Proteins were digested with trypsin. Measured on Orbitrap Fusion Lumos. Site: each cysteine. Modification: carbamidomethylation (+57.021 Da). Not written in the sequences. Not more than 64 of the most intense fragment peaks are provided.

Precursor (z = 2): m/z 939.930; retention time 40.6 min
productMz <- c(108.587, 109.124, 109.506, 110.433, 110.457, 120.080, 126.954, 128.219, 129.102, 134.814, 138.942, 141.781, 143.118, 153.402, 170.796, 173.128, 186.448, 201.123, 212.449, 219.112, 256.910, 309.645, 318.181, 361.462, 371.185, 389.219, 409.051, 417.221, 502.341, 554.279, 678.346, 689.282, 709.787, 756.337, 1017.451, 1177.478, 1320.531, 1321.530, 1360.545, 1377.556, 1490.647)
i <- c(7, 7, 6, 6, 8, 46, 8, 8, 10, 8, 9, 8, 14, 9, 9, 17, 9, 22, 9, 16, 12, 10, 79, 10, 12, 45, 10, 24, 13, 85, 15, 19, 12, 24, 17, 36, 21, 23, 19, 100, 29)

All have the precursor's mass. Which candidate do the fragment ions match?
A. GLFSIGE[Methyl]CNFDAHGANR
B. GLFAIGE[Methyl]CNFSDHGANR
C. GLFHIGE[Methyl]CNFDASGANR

GLFAIGE[Methyl]CNFSDHGANR, option B. For the b and y ions, the match counts are 3 for A, 11 for B and 2 for C.

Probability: 0.90
Annotated peaks: 417.22 y4; 554.28 y5; 756.34 y7; 1017.45 y9; 1177.48 y10; 1320.53 y11; 1377.56 y12; 689.28 y12^2; 1490.65 y13; 318.18 b3; 389.22 b4; 1360.55 y12-17; 143.12 a2; 219.11 internal FA; 120.08 F immonium; 1321.53 y11 iso1